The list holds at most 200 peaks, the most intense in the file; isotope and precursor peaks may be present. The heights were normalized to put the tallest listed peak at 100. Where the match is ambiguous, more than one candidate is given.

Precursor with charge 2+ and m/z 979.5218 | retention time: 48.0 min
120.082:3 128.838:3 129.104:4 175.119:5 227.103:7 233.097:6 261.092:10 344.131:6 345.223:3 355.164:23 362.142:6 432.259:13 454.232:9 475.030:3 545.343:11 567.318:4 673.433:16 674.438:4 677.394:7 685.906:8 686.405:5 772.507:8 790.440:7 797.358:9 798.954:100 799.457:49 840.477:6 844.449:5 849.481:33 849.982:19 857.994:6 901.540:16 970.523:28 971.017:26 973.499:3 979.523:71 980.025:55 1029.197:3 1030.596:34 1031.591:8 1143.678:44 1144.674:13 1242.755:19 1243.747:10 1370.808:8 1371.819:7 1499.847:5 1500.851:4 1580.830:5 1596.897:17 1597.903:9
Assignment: EMTPEQVIEEVKISGLR
How sure: near certain, 99%
Lower-ranked matches: none
Calculated monoisotopic mass: 1957.0190 Da
Precursor error: +5.1 ppm
Share of listed intensity explained: 94%
Bond coverage: 14 of 16
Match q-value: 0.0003
Specificity: one end was not made by the enzyme
Matched peaks: 175.119 -> y1 +R | 345.223 -> y3 +GL | 432.259 -> y4 +S | 545.343 -> y5 +I | 673.433 -> y6 +K | 772.507 -> y7 +V | 901.540 -> y8 +E | 1030.596 -> y9 +E | 1143.678 -> y10 +I | 1242.755 -> y11 +V | 1370.808 -> y12 +Q | 685.906 -> y12(2+) | 1499.847 -> y13 +E | 1596.897 -> y14 +P | 798.954 -> y14(2+) | 849.481 -> y15(2+) +T | 261.092 -> b2 +EM | 362.142 -> b3 +T | 677.394 -> y12-NH3(2+) | 790.440 -> y14-NH3(2+) | 840.477 -> y15-H2O(2+) | 344.131 -> b3-H2O | 797.358 -> b7-H2O | 233.097 -> a2 | 970.523 -> parent-H2O(2+) | 979.523 -> parent(2+) | 227.103 -> internal PE | 355.164 -> internal PEQ | 454.232 -> internal PEQV | 567.318 -> internal PEQVI | 674.438 -> y6 isotope | 686.405 -> y12(2+) isotope | 799.457 -> y14(2+) isotope | 849.982 -> y15(2+) isotope | 971.017 -> parent-H2O(2+) isotope | 980.025 -> parent(2+) isotope | 1031.591 -> y9 isotope | 1144.674 -> y10 isotope | 1371.819 -> y12 isotope | 1500.851 -> y13 isotope | 1597.903 -> y14 isotope

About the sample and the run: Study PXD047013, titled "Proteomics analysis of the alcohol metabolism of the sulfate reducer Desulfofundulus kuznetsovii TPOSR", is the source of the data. The material is from Desulfofundulus sp. TPOSR. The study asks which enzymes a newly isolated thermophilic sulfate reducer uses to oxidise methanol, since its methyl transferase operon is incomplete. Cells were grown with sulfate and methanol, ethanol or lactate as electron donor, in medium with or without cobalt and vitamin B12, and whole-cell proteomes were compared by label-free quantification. The sample: strain: TPOSR (DSM 110707); genome: GCF_011393055.1; material: cells; treatment: lactate (20 mM) as electron donor; time: mid-exponential phase. Protease used: trypsin. MS instrument: Orbitrap Exploris 480 | fragmentation: HCD.